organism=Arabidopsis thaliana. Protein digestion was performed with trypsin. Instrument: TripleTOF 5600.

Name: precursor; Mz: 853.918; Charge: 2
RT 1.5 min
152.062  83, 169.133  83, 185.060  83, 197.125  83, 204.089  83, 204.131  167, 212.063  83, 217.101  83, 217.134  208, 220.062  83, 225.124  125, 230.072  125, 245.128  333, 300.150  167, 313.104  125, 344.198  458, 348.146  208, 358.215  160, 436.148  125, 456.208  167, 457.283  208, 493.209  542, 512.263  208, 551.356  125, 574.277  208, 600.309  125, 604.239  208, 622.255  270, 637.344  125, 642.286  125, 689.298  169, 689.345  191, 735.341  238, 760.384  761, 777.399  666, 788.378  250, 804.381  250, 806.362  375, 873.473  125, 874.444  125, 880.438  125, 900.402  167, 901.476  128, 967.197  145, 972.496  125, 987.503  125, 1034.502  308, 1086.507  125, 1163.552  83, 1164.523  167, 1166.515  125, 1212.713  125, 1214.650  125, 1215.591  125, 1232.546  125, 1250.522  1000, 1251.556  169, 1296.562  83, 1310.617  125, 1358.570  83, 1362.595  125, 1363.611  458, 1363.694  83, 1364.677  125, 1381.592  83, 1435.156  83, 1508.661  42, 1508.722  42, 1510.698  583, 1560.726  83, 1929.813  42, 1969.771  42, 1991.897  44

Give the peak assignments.
204.131: y2+
493.209: y4+
622.255: y5+
735.341: y6+
806.362: y7+
1034.502: y9+
1510.698: y13+
804.381: y14++
197.125: b2+
344.198: b3+
457.283: b4+
788.378: b7+
901.476: b8+
972.496: b9+
1214.650: b11+
1560.726: b14+
604.239: y5-H2O+
1232.546: y11-H2O+
169.133: a2+
760.384: a7+
873.473: a8+
358.215: int PFI

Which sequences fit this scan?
{"VPFISEDIALEC[+57.0215]EGK": "99%"}

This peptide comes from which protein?
Photosystem I reaction center subunit N, chloroplastic (PSAN, P49107), residues 144 to 158.

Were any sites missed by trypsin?
Zero.